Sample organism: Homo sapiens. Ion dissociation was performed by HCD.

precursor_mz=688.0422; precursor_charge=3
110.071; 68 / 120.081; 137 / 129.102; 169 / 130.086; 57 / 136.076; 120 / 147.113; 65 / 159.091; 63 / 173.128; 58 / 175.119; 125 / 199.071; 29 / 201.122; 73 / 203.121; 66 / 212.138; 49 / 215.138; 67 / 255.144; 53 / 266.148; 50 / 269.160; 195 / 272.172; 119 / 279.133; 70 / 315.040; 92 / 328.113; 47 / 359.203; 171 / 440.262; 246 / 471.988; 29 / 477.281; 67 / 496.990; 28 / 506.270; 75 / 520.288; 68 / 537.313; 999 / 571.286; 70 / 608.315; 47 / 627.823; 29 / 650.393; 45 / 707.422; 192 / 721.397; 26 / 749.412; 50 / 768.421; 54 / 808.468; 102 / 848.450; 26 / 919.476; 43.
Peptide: KDNHLLGTFDLTGIPPAPR
Assignment confidence: 90%
Lower-ranked matches: none
Mods: none; Chemical formula: C93H148N26O27; Calculated monoisotopic mass: 2061.1007 Da; Mass error: +2.0 ppm; Intensity explained: 64%; Backbone bonds with an ion: 10 of 18; Organism: Homo sapiens; Precursor neutral mass: 2061.105 Da; Stretches of unproven order: K1-L5, G7-D10, P16-A17
Ion assignments: 110.071 immonium H, 120.081 immonium F, 175.119 y1, 215.138 internal LT, 255.144 y2-NH3, 266.148 internal PPA, 269.160 y5 2+, 272.172 y2, 440.262 y4, 520.288 y5-NH3, 537.313 y5, 571.286 b10 2+, 608.315 b5, 627.823 b11 2+, 650.393 y6, 707.422 y7, 721.397 b6, 808.468 y8